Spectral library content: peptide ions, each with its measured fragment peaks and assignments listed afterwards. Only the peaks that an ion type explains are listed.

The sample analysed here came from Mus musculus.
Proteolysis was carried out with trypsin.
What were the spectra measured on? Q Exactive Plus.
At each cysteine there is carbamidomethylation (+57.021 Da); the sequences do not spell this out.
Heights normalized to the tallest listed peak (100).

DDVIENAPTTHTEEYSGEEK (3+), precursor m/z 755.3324
186.087	6	internal NA
203.066	22	a2
215.139	8	internal IE-CO
226.081	7	internal EN-H2O
231.061	60	b2
243.134	18	internal IE
244.092	7	internal EN
258.144	17	y2-H2O
276.154	26	y2
302.134	25	a3
330.129	100	b3
357.175	17	internal IEN
549.247	17	y5
655.278	15	y11(2+)
712.310	8	y6
745.324	18	y13-H2O(2+)
789.847	23	y14(2+)
841.358	7	y7
846.873	23	y15(2+)
902.386	22	y16-H2O(2+)
902.878	28	y16-NH3(2+)
911.397	36	y16(2+)
967.927	17	y17(2+)
968.430	25	y17(2+) M+1
970.389	14	y8
1071.436	33	y9
1208.498	24	y10
1309.542	7	y11
1507.641	28	y13
Probability correct: 99%